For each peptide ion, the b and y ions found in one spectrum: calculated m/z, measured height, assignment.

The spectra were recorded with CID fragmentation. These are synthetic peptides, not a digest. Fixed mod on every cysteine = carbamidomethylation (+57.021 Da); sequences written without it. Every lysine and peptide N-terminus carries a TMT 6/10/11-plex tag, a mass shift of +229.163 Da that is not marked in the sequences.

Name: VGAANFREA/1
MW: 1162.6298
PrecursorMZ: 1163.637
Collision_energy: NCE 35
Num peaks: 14
329.239 6 b1
375.199 3 y3
386.260 19 b2
457.297 41 b3
522.267 14 y4
528.334 41 b4
636.310 10 y5
642.377 95 b5
707.347 11 y6
778.384 10 y7
789.446 70 b6
835.406 24 y8
945.547 94 b7
1074.589 100 b8

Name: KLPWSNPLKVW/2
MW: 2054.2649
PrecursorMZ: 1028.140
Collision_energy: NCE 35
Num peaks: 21
587.428 44 b1
592.863 4 b6²⁺
641.390 2 b7²⁺
661.423 8 y3
697.932 3 b8²⁺
700.512 30 b2
774.508 2 y4
797.565 3 b3
871.560 22 y5
876.561 100 b9²⁺
926.095 81 b10²⁺
983.644 7 b4
985.603 8 y6
1070.676 6 b5
1072.635 7 y7
1184.719 23 b6
1258.715 2 y8
1281.772 2 b7
1355.767 42 y9
1394.856 9 b8
1468.851 13 y10

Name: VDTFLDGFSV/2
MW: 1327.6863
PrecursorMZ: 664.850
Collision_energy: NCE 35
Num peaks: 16
205.118 11 y2
329.239 3 b1
352.187 2 y3
409.208 3 y4
444.266 5 b2
524.235 17 y5
545.313 14 b3
637.319 40 y6
692.382 16 b4
784.388 11 y7
805.466 30 b5
885.435 2 y8
920.493 21 b6
977.514 44 b7
1000.462 2 y9
1124.583 100 b8

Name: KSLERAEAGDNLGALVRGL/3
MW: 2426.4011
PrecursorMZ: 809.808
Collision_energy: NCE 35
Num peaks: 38
345.224 2 y3
444.293 3 y4
458.797 3 b4²⁺
514.298 1 y10²⁺
536.848 6 b5²⁺
557.377 4 y5
572.366 5 b6²⁺
587.428 7 b1
628.414 9 y6
636.887 22 b7²⁺
642.849 2 y13²⁺
672.406 4 b8²⁺
674.460 2 b2
678.367 2 y14²⁺
685.436 9 y7
700.917 7 b9²⁺
756.418 17 y15²⁺
758.430 100 b10²⁺
787.544 5 b3
798.520 13 y8
815.452 6 b11²⁺
871.994 4 b12²⁺
877.481 3 y17²⁺
900.504 13 b13²⁺
912.562 54 y9
916.587 9 b4
920.997 7 y18²⁺
936.023 16 b14²⁺
992.565 13 b15²⁺
1027.589 4 y10
1042.099 6 b16²⁺
1072.688 1 b5
1084.611 7 y11
1120.150 2 b17²⁺
1148.661 1 b18²⁺
1155.648 10 y12
1284.691 3 y13
1355.728 4 y14

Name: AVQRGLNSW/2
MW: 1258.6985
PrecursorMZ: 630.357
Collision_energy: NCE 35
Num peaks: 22
205.097 7 y1
292.129 15 y2
301.207 32 b1
342.721 27 b4²⁺
371.232 7 b5²⁺
400.276 27 b2
406.172 5 y3
427.774 11 b6²⁺
430.722 7 y7²⁺
480.257 4 y8²⁺
484.796 75 b7²⁺
519.256 33 y4
528.334 100 b3
576.278 5 y5
684.435 15 b4
732.379 12 y6
741.457 4 b5
854.541 10 b6
860.437 22 y7
959.506 37 y8
968.584 11 b7
1055.616 8 b8

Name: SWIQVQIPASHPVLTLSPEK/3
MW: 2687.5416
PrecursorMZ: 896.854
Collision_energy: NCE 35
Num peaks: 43
301.689 3 y3²⁺
317.202 4 b1
345.205 2 y4²⁺
376.276 35 y1
503.282 9 b2
505.318 4 y2
508.813 2 y7²⁺
602.371 74 y3
606.874 5 y9²⁺
616.366 18 b3
675.403 6 y10²⁺
689.403 84 y4
718.919 2 y11²⁺
738.912 34 b11²⁺
744.424 22 b4
787.438 13 b12²⁺
802.487 52 y5
836.972 47 b13²⁺
843.493 18 b5
859.506 9 y14²⁺
903.535 28 y6
944.038 18 b15²⁺
971.551 35 b6
973.070 12 y16²⁺
1000.580 18 b16²⁺
1016.619 22 y7
1037.099 8 y17²⁺
1044.096 34 b17²⁺
1084.635 86 b7
1093.641 10 y18²⁺
1115.687 9 y8
1157.144 7 b19²⁺
1181.688 2 b8
1186.681 7 y19²⁺
1212.740 100 y9
1252.725 10 b9
1339.757 12 b10
1349.799 5 y10
1436.831 1 y11
1476.816 12 b11
1507.868 2 y12
1604.921 3 y13
1718.005 1 y14

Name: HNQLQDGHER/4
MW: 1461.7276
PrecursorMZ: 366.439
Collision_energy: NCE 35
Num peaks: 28
175.119 8 y1
184.118 4 b1²⁺
221.114 11 y3²⁺
241.140 8 b2²⁺
247.781 4 y6³⁺
249.625 100 y4²⁺
285.475 1 y7³⁺
304.162 16 y2
305.169 39 b3²⁺
307.138 3 y5²⁺
328.162 1 y8³⁺
361.711 2 b4²⁺
367.229 2 b1
371.167 2 y6²⁺
387.198 4 b8³⁺
425.740 9 b5²⁺
427.709 30 y7²⁺
430.213 2 b9³⁺
441.220 5 y3
481.272 6 b2
483.254 71 b6²⁺
491.739 4 y8²⁺
498.242 5 y4
511.764 3 b7²⁺
548.760 4 y9²⁺
609.331 4 b3
613.269 4 y5
722.415 3 b4